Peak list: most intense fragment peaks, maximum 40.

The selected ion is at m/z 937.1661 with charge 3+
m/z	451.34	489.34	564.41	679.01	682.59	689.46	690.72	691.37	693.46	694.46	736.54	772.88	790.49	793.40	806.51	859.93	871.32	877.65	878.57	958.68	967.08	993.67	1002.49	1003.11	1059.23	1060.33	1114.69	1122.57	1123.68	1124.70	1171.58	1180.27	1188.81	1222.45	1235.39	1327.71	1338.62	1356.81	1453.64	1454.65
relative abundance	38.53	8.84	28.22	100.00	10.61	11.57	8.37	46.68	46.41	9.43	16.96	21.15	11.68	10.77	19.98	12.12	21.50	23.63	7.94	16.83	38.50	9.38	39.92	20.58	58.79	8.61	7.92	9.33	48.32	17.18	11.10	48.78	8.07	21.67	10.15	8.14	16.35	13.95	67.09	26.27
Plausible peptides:
1. [TMTpro]-AISLTC[Carbamidomethyl]GDSEDPPADVAIELK[TMTpro] (prob. 0.99)
PTMs: a TMTpro tag on the N-terminus, carbamidomethylation on C6 and a TMTpro tag on K21
Calculated monoisotopic mass: 2808.4712 Da
Precursor mass error: +1.9 ppm
Source protein: Galectin-related protein (LGALSL, Q3ZCW2)
Position in protein: 68-88
Precursor neutral mass: 2808.476 Da
Peak labels:
- y1, 451.34
- b2, 489.34
- y2, 564.41
- y10(2+), 679.01
- b4, 689.46
- y3, 693.46
- y3 13C, 694.46
- y11(2+), 736.54
- b5, 790.49
- y4, 806.51
- b14(2+), 859.93
- y5, 877.65
- y5 13C, 878.57
- y6-H2O, 958.68
- b16(2+), 967.08
- b17-H2O(2+), 993.67
- b17(2+), 1002.49
- b18(2+), 1059.23
- b19-H2O(2+), 1114.69
- b8, 1122.57
- b19(2+), 1123.68
- b20-H2O(2+) or b20-NH3(2+), 1171.58
- b20(2+), 1180.27
- b10, 1338.62
- y10, 1356.81
- b11, 1453.64
- b11 13C, 1454.65

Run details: The sample analysed here came from Homo sapiens. Conditions of this sample: material: retina (macular punch inferior to fovea); mixed in multiplex: post-mortem interval 12 h and 18 h, 7 donors; fraction: high pH fraction 23% acetonitrile. Peptides were generated by digestion with trypsin. Instrument = Orbitrap Eclipse; fragmentation = CID. Fragment masses are of low resolution, good to about 0.5 m/z.